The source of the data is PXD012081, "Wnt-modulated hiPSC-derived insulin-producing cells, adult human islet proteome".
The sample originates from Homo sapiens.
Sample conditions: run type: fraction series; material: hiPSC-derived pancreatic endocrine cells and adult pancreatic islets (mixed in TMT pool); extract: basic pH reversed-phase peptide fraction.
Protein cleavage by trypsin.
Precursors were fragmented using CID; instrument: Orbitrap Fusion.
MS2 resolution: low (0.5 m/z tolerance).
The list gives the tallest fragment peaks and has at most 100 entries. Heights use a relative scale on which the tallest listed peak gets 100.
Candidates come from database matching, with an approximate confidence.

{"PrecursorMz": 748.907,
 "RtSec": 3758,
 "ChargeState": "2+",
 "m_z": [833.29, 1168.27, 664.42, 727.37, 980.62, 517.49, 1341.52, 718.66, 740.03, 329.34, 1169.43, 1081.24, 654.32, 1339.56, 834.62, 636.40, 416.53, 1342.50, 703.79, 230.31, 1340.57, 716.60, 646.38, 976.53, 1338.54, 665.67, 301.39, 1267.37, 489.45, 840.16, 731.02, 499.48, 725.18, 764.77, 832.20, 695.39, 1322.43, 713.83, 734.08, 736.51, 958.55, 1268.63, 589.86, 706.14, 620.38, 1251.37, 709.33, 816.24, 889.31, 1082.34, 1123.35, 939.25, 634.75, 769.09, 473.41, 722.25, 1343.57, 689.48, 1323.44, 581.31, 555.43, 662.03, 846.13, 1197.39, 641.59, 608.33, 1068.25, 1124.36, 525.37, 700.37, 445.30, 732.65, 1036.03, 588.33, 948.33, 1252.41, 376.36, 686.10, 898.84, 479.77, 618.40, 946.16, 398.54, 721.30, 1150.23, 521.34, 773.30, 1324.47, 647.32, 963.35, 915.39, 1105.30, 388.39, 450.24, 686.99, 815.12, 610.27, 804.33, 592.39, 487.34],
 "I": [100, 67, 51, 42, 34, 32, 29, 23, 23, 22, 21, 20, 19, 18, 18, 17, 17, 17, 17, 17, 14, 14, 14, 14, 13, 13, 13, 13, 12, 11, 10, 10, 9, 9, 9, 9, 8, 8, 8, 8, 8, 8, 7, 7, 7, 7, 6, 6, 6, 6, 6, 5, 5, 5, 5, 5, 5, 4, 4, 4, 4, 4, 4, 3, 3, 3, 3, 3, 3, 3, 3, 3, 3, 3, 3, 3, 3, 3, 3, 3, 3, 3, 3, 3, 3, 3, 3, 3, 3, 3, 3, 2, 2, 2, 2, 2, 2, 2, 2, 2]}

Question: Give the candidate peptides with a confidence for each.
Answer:
* [TMT6plex]-VSTFPAGSFQAR - confident, 99%

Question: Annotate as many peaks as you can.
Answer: 301.39 (a1); 329.34 (b1); 388.39 (a2); 416.53 (b2); 489.45 (a3); 499.48 (b3-H2O); 517.49 (b3); 521.34 (y4); 608.33 (y5); 636.40 (a4); 646.38 (b4-H2O); 664.42 (b4); 736.51 (y7); 740.03 (precursor-H2O^2+); 833.29 (y8); 958.55 (b8-H2O); 976.53 (b8); 980.62 (y9); 1168.27 (y11); 1169.43 (y11 isotope)

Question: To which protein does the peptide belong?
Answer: Nectin-4 (NECTIN4, Q96NY8), residues 129 to 140.

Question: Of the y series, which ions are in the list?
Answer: y4, y5, y7, y8, y9 and y11.

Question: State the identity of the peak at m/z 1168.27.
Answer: That peak, m/z 1168.27, is y11: the last 11 residues (STFPAGSFQAR), charge 1+.